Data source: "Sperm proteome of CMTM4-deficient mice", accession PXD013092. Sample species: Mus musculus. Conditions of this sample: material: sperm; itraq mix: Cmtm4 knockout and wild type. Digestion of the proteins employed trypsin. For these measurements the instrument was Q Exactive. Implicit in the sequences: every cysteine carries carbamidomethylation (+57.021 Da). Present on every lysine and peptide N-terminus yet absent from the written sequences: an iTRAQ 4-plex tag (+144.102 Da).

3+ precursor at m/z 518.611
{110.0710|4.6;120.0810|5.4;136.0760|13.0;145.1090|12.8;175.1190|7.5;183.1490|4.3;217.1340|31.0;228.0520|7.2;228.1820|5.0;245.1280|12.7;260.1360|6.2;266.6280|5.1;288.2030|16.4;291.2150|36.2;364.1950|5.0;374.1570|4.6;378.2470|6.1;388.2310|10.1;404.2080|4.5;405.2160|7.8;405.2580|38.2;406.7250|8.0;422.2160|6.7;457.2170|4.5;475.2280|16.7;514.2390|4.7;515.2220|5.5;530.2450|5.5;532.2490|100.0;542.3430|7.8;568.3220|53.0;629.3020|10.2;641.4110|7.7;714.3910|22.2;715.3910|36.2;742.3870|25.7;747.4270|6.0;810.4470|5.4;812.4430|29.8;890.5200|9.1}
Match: DSQGPLPFYNK (99%)
Molecular formula: C66[13C]6H108N16[15N]2O20
Explained intensity: 79%
Source protein: Mitochondrial dicarboxylate carrier (Slc25a10, Q9QZD8)
Protein positions: 91-101
Order taken from the database: S2-Q3
Explained peaks:
mz,ion
532.2490,b4
568.3220,y3
405.2580,y2
291.2150,y1
715.3910,y4
217.1340,int. PF-CO
812.4430,y5
742.3870,b6
714.3910,a6
475.2280,b3
136.0760,immonium Y
145.1090,whole tag
245.1280,int. PF
629.3020,b5
388.2310,y2-NH3
406.7250,y5^2
260.1360,b1
515.2220,b4-NH3
120.0810,immonium F
514.2390,b4-H2O
457.2170,b3-H2O